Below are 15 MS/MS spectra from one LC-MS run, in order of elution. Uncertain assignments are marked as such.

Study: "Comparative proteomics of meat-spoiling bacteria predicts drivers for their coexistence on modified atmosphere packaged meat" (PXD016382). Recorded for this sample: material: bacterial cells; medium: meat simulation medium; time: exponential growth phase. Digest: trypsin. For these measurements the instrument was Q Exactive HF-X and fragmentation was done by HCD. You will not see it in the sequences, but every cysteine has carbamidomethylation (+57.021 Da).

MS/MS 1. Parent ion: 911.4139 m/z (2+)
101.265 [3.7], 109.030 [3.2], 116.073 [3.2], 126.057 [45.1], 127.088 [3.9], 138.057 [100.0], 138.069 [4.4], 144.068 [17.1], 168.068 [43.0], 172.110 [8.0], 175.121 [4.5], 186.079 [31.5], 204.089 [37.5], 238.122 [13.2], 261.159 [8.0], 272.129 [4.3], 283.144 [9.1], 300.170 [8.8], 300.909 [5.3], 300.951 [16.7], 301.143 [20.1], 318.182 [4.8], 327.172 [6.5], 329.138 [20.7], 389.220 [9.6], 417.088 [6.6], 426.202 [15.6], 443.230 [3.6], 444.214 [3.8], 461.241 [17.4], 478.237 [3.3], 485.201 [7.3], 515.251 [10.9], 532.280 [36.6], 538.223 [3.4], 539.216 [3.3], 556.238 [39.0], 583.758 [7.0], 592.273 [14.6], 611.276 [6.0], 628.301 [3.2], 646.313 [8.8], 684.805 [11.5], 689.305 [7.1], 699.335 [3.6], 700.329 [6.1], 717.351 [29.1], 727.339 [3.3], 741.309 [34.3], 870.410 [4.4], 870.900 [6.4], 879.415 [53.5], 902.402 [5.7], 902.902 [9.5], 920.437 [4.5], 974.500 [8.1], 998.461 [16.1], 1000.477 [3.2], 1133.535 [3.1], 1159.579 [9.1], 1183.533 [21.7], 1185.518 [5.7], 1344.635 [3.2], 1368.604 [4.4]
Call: unassigned
Observed mass: 1820.813 Da

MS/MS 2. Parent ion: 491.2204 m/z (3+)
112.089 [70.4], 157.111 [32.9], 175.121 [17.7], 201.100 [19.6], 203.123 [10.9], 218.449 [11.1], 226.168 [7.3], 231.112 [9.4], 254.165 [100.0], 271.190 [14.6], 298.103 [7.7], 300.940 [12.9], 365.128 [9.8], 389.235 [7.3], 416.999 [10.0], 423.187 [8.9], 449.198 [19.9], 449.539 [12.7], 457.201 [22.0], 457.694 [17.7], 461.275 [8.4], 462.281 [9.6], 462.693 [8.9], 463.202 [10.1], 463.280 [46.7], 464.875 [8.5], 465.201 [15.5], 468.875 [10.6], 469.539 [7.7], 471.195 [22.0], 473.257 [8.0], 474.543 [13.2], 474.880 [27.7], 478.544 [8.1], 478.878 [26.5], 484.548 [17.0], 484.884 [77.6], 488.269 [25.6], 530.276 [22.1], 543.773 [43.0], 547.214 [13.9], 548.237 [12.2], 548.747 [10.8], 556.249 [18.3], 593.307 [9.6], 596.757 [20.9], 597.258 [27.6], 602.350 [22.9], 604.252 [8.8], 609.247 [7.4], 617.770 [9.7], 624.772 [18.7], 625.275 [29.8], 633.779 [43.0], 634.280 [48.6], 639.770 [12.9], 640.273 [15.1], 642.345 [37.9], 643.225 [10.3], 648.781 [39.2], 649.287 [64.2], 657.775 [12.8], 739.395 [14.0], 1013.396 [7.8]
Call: unknown
Observed mass: 1470.639 Da

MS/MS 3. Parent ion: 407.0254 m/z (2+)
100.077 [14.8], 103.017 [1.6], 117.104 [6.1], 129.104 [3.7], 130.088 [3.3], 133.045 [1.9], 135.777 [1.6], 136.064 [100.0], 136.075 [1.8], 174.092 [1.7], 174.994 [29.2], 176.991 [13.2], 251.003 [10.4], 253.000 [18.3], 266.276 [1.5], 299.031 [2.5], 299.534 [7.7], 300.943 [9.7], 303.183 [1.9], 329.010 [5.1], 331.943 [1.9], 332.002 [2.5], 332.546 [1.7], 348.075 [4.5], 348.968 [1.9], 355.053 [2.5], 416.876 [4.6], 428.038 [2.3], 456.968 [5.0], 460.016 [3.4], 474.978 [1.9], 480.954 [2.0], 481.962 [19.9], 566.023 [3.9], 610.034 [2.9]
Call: none found
Observed mass: 812.036 Da

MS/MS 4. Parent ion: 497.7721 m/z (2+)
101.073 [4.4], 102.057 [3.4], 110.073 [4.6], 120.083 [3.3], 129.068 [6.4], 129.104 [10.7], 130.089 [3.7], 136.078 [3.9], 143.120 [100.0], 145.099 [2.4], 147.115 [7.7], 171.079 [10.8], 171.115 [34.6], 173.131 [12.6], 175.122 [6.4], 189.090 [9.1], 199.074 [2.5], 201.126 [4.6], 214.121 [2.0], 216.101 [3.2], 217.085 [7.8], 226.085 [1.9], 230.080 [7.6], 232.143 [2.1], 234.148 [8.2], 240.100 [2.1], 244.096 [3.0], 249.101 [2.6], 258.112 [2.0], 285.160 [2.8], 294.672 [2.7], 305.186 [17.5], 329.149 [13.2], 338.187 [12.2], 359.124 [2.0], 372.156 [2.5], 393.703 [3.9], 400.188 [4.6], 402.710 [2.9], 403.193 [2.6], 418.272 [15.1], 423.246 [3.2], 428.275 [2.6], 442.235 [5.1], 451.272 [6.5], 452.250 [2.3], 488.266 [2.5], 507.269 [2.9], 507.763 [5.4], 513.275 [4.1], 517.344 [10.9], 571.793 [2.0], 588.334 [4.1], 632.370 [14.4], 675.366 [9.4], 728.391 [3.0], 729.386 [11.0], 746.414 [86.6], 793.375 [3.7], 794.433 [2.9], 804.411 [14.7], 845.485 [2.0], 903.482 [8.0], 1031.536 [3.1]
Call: EATQFLTGK
Estimated probability: 40%
Could also be: none
Observed mass: 993.530 Da
Identified fragments:
147.12,y1
305.19,y3
418.27,y4
794.43,y7
130.09,y1-NH3
201.13,y4-NH3++
102.06,a1
120.08,Imm-F

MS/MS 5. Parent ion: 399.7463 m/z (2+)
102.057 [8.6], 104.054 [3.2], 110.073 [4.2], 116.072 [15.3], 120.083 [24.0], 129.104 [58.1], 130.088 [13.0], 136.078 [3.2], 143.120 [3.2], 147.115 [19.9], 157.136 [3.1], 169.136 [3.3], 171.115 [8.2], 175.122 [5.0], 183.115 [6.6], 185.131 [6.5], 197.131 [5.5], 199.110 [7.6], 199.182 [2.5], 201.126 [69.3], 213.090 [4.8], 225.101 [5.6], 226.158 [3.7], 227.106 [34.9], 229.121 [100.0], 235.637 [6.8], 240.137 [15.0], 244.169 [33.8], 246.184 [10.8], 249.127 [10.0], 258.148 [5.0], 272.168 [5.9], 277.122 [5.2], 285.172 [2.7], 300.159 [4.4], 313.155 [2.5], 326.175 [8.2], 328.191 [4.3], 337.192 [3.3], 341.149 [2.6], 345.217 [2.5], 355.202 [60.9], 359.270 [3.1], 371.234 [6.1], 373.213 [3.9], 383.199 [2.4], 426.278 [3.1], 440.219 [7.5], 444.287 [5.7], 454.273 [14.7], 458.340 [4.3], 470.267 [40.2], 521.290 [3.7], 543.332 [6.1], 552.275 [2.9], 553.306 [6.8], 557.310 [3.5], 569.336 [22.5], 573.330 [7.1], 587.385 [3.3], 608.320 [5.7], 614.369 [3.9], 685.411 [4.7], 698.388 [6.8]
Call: DIPNIVK
Estimated probability: 65%
Could also be: none
Observed mass: 797.478 Da
Identified fragments:
147.12,y1
246.18,y2
359.27,y3
229.12,b2
326.18,b3
440.22,b4
553.31,b5
129.10,y1-H2O
130.09,y1-NH3
201.13,a2

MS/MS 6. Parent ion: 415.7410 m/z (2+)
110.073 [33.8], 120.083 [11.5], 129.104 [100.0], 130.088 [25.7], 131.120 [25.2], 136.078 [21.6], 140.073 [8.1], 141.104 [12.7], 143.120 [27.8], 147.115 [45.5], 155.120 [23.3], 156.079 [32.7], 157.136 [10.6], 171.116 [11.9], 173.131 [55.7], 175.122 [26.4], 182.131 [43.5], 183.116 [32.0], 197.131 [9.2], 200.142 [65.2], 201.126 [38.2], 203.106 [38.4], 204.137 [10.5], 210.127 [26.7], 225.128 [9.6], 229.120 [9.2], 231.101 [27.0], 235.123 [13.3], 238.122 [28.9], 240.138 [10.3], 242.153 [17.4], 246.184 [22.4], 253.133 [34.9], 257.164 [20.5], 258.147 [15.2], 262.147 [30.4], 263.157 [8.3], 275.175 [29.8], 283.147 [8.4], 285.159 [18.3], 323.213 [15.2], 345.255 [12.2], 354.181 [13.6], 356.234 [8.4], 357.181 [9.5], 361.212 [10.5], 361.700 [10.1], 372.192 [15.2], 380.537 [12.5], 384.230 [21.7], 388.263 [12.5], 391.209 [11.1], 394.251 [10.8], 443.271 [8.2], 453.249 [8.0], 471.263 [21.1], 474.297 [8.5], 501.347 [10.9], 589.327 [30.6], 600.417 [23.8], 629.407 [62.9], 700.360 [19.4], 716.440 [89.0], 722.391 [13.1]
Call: AVADEVVK
Estimated probability: 90%
Could also be: none
Modified residues: none; Mass error: +15.5 ppm; Cleavages seen: 6 of 7; Species: Carnobacterium maltaromaticum; Observed mass: 829.467 Da; Residues the ladder does not order: A1-V2
Identified fragments:
147.12,y1
246.18,y2
345.26,y3
474.30,y4
589.33,y5
171.12,b2
242.15,b3
357.18,b4
129.10,y1-H2O
130.09,y1-NH3
143.12,a2

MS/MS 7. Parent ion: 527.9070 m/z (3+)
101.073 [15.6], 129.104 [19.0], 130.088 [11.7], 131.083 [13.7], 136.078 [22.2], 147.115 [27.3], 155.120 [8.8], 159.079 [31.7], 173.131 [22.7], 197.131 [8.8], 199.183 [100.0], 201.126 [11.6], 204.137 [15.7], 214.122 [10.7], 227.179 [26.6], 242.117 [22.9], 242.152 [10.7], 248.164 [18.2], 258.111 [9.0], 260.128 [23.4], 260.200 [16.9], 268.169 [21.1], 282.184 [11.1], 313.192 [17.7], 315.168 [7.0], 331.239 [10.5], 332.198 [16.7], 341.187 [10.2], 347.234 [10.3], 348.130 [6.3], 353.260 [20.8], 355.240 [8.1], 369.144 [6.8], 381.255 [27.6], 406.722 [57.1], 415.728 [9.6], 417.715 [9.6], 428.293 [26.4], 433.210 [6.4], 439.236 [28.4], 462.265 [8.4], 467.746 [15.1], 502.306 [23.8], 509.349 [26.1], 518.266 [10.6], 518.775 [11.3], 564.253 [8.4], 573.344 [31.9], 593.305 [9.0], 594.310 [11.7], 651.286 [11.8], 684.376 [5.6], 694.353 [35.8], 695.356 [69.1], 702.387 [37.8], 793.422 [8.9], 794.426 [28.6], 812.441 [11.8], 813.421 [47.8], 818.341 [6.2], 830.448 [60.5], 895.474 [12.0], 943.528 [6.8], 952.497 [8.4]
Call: YETHTADLSMEER
Estimated probability: 55%
Could also be: none
Observed mass: 1580.699 Da
Identified fragments:
433.21,y3
564.25,y4
651.29,y5
818.34,b7
136.08,Imm-Y

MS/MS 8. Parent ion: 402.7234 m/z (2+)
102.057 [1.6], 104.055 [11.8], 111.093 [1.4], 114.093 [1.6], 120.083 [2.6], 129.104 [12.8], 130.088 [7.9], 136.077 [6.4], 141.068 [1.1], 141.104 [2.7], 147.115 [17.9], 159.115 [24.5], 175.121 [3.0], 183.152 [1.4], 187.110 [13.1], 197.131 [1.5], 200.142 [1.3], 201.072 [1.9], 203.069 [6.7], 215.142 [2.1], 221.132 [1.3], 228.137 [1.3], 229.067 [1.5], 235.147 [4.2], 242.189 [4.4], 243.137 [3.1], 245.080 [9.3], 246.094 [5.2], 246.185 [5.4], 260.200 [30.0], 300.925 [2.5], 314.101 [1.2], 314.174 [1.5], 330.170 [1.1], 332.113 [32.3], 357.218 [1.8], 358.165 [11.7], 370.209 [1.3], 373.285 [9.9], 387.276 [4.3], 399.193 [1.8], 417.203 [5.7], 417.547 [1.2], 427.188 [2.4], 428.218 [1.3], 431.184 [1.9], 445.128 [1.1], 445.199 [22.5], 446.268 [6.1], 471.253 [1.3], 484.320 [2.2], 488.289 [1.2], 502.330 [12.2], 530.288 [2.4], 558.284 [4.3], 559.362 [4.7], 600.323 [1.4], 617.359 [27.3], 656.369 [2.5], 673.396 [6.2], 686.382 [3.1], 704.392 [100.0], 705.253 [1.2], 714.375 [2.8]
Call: MNIAEVK
Estimated probability: 85%
Could also be: none
Modified residues: none; Mass error: +13.8 ppm; Cleavages seen: 5 of 6; Species: Carnobacterium maltaromaticum; Observed mass: 803.432 Da; Residues the ladder does not order: A4-E5
Identified fragments:
147.12,y1
246.19,y2
446.27,y4
673.40,y6
246.09,b2
129.10,y1-H2O
130.09,y1-NH3
357.22,y3-H2O
656.37,y6-NH3
229.07,b2-NH3
102.06,Imm-E
104.06,Imm-M

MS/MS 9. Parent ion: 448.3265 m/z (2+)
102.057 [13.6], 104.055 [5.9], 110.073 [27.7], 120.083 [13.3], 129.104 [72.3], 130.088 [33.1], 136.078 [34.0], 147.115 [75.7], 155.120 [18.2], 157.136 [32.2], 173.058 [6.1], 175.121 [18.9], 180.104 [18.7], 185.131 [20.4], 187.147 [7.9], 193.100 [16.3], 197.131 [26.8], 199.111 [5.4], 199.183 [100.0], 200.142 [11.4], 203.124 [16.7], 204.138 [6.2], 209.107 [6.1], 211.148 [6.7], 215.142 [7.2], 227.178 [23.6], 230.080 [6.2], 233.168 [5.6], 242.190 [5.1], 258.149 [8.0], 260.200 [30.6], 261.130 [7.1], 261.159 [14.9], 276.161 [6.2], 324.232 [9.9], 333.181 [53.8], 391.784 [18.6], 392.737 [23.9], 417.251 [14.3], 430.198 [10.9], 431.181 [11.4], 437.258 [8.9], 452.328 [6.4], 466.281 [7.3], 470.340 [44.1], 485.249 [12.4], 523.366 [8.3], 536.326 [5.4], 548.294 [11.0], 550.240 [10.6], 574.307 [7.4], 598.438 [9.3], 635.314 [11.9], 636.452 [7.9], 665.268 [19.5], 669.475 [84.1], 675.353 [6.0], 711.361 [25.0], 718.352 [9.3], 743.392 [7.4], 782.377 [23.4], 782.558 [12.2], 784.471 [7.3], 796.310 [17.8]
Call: LIAKPILK
Estimated probability: 85%
Could also be: IIAKPILK (15%)
The sequence fits with Ile and with Leu.
Modified residues: none; Mass error: +13.2 ppm; Cleavages seen: 7 of 7; Observed mass: 894.638 Da; Residues the ladder does not order: none
Identified fragments (first sequence):
147.12,y1
260.20,y2
470.34,y4
598.44,y5
669.48,y6
782.56,y7
391.78,y7++
227.18,b2
523.37,b5
636.45,b6
129.10,y1-H2O
130.09,y1-NH3
242.19,y2-H2O
452.33,y4-H2O
199.18,a2
324.23,internal-PIL

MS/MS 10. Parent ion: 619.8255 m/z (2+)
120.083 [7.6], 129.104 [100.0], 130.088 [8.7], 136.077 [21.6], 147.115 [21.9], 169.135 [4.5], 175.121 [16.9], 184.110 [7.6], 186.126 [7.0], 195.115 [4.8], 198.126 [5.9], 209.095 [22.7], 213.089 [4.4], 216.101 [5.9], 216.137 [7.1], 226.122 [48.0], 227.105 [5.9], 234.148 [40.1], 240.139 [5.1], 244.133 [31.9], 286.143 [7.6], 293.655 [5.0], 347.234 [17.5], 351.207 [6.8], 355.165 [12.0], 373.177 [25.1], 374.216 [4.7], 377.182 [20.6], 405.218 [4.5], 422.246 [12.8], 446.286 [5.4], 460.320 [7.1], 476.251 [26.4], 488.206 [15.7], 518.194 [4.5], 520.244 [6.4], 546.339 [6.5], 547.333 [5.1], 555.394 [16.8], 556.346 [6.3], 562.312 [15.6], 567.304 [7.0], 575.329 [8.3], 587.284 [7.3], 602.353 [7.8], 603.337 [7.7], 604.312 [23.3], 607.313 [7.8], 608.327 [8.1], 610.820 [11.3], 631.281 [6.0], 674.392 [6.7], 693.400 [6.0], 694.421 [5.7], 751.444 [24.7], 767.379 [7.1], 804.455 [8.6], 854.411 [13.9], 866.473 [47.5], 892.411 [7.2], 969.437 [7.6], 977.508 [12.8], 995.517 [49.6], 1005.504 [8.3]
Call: TADFVDKIDSK
Estimated probability: 40%
Could also be: NFDLSDISISK (5%)
More than one sequence is compatible with the scan.
Observed mass: 1237.636 Da
Identified fragments (first sequence):
147.12,y1
234.15,y2
804.46,y7
1005.50,b9
130.09,y1-NH3
216.14,y2-H2O
631.28,b6-H2O
610.82,precursor-H2O++
120.08,Imm-F

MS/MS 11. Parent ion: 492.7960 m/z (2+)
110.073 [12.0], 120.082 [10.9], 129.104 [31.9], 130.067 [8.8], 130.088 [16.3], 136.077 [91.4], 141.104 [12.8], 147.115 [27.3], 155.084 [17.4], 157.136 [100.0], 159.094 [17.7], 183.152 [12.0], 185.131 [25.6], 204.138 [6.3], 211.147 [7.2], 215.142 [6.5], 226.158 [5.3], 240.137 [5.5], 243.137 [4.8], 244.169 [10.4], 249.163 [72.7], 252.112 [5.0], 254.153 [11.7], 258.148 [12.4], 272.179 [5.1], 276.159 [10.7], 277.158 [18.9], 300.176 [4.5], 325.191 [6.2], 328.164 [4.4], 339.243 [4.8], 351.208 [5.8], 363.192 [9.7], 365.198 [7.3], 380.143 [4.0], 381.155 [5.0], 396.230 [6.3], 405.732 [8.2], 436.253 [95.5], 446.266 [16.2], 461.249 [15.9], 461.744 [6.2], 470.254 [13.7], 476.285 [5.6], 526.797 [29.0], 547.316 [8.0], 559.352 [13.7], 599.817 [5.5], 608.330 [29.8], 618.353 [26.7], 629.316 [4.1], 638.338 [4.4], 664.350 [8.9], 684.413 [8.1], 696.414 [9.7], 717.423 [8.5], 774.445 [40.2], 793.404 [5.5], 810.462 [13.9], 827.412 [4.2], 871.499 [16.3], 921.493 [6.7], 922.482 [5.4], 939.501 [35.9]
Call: unidentified
Observed mass: 983.577 Da

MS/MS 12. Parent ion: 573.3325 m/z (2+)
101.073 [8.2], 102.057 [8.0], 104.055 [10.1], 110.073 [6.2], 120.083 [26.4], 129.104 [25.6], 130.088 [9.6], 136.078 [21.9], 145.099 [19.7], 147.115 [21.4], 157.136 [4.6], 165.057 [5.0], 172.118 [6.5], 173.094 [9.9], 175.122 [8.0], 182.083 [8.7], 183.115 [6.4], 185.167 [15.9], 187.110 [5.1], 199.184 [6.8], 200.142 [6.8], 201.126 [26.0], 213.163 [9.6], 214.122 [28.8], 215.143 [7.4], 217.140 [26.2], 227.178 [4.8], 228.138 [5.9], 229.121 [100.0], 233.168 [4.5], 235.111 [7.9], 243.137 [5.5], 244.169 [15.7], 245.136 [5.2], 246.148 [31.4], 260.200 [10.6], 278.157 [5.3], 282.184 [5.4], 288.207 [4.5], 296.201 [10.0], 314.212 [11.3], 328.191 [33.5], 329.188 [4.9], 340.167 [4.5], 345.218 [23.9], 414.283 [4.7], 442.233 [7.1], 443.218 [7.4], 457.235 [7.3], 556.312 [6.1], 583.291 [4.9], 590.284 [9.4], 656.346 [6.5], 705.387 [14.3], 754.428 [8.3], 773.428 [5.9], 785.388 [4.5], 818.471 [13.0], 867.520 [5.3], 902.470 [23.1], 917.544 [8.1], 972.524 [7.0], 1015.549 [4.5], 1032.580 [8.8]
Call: IDVLTNTIEK
Estimated probability: 75%
Could also be: none
Observed mass: 1144.650 Da
Identified fragments:
147.12,y1
705.39,y6
818.47,y7
917.54,y8
1032.58,y9
229.12,b2
328.19,b3
129.10,y1-H2O
130.09,y1-NH3
1015.55,y9-NH3
201.13,a2
296.20,internal-VLT-H2O
314.21,internal-VLT
329.19,internal-LTN
102.06,Imm-E

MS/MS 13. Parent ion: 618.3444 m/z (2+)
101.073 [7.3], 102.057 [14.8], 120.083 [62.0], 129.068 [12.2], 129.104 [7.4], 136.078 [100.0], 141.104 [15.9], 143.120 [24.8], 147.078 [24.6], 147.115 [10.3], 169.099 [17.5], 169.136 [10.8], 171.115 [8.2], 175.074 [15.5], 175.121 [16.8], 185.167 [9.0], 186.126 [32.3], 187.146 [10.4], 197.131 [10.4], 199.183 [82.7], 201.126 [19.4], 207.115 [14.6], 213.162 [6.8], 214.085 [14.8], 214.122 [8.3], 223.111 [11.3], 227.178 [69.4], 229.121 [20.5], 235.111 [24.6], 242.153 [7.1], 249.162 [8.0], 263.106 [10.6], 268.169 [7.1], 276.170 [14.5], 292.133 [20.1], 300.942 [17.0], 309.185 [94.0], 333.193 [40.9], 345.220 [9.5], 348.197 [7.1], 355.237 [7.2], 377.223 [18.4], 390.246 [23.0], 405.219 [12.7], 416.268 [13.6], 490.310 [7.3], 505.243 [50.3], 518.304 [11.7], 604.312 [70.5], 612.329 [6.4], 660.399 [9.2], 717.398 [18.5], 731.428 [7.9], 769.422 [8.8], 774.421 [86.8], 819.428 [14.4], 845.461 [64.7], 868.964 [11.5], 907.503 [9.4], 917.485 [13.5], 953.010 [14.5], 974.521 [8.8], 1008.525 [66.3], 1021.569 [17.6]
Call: no reliable match
Observed mass: 1234.674 Da

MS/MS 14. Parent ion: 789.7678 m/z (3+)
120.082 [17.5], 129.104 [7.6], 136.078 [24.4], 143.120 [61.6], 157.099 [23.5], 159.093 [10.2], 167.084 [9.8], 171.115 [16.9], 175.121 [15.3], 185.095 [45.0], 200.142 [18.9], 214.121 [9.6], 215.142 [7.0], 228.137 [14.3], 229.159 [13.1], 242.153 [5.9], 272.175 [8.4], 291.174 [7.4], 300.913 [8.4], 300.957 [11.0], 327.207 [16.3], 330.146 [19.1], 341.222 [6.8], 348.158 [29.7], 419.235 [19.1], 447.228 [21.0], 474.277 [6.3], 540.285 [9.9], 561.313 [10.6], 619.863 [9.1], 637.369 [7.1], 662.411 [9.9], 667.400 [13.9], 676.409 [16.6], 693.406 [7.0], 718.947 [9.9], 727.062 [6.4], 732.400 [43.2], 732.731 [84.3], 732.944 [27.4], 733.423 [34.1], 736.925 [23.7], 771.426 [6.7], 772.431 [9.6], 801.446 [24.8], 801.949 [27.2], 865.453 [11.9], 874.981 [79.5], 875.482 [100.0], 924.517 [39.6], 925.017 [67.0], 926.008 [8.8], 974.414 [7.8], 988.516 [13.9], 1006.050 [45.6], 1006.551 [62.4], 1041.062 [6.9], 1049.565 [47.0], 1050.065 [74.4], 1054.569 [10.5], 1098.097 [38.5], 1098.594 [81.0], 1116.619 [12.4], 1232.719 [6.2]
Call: no peptide assigned
Observed mass: 2366.282 Da

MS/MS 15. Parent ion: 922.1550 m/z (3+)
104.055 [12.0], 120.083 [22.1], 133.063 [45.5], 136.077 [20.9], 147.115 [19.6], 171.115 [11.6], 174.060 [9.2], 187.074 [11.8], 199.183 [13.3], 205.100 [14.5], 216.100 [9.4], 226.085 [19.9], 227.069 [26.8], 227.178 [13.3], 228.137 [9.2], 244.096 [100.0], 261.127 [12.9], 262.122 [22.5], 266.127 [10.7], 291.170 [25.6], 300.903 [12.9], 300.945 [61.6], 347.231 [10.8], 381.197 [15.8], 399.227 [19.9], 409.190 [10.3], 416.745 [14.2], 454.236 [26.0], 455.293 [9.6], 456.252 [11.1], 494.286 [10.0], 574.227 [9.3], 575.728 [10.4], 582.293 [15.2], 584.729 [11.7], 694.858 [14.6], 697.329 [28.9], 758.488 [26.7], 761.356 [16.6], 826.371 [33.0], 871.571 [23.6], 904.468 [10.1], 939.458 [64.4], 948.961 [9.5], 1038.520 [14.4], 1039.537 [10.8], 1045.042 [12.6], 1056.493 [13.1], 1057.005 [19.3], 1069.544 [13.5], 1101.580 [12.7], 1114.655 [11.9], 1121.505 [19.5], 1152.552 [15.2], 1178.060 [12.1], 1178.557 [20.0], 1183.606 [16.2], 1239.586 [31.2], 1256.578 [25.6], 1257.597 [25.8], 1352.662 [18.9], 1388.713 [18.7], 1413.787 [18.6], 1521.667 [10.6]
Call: unknown
Observed mass: 2763.443 Da